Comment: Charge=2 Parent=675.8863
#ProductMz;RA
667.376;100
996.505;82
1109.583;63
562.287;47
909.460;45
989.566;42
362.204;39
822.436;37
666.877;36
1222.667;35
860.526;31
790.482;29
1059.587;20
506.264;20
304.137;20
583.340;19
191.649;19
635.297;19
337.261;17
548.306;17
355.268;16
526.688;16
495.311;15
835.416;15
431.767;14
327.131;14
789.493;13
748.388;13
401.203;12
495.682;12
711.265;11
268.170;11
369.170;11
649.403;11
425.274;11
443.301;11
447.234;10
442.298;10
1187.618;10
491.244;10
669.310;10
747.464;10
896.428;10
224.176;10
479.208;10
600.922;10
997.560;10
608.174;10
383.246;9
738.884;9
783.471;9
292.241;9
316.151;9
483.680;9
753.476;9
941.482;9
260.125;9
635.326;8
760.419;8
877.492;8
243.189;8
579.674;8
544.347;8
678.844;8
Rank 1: KLLSSFLAESQK
Confidence in the match: near certain, 99%
Also possible: none
Mods: none | Elemental formula: C61H103N15O19 | Cleavages seen: 8 of 11 | Protein: Acyl-CoA thioesterase 9 (ACOT9, A0A8W4FG64) | Protein positions: 84-95 | Order taken from the database: F6-L7, S10-K12
Annotation: b2-H2O (224.176); b3-H2O (337.261); b3 (355.268); y3 (362.204); LAES internal (401.203); b4-NH3 (425.274); b4 (442.298); y4 (491.244); y5 (562.287); precursor-H2O++ (666.877); precursor-NH3++ (667.376); b7 (789.493); y7 (822.436); b8 (860.526); y8 (909.460); b9 (989.566); y9 (996.505); b10-NH3 (1059.587); y10 (1109.583); b11-NH3 (1187.618); y11 (1222.667)

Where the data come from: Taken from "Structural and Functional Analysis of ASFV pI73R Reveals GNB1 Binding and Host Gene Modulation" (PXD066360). Species sampled: Sus scrofa domesticus. Sample details: strain: WSL (wild boar lung cell line); material: cells; genotype: overexpression of ASFV pI73R-GFP. Proteins were proteolysed with trypsin. Acquired on timsTOF Pro.